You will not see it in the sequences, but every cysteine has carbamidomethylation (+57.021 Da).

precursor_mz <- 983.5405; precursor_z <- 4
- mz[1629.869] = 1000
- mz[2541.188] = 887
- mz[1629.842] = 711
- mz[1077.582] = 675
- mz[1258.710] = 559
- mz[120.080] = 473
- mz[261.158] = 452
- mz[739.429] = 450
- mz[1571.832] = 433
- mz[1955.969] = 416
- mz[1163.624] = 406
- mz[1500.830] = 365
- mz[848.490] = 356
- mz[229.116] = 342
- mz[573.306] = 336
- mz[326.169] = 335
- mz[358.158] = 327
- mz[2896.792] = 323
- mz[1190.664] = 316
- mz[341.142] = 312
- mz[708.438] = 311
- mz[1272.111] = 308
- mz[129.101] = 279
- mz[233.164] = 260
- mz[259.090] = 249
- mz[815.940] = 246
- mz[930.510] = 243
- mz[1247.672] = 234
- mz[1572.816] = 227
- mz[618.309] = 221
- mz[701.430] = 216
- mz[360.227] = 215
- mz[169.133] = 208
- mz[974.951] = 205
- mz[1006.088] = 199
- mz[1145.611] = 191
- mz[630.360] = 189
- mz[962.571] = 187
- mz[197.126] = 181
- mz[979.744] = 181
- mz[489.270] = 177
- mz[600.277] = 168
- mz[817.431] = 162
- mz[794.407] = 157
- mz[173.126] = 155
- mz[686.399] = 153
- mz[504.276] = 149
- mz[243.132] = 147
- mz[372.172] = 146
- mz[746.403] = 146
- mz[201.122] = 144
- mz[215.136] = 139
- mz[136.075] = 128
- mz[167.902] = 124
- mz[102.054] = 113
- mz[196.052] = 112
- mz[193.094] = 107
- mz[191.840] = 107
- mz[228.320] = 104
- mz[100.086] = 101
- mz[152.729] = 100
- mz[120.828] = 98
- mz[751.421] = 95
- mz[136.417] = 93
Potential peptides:
  LFVEEIPVEIIRPPQDILEAPGADVIFLAELNKDK (prob. 0.90)
Elemental formula: C182H292N42O54
Share of listed intensity explained: 37%
Cleavages seen: 11 of 34
From protein: Titin (Ttn, A2ASS6)
Annotation: imm(E) at 102.054 | imm(F) at 120.080 | y1-H2O at 129.101 | a2 at 233.164 | b2 at 261.158 | internal PVE at 326.169 | internal PQD at 341.142 | internal VEE at 358.158 | b3 at 360.227 | internal EEI at 372.172 | b4 at 489.270 | y4 at 504.276 | b5 at 618.309 | internal PVEIIR at 708.438 | y6 at 746.403 | y7 at 817.431 | y8 at 930.510 | y9 at 1077.582 | y10 at 1190.664 | y15 at 1629.869

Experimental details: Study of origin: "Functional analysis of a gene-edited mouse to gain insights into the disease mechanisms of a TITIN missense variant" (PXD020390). Organism of origin: Mus musculus. Sample details: material: heart. For digestion, trypsin was used. Source instrument: Q Exactive.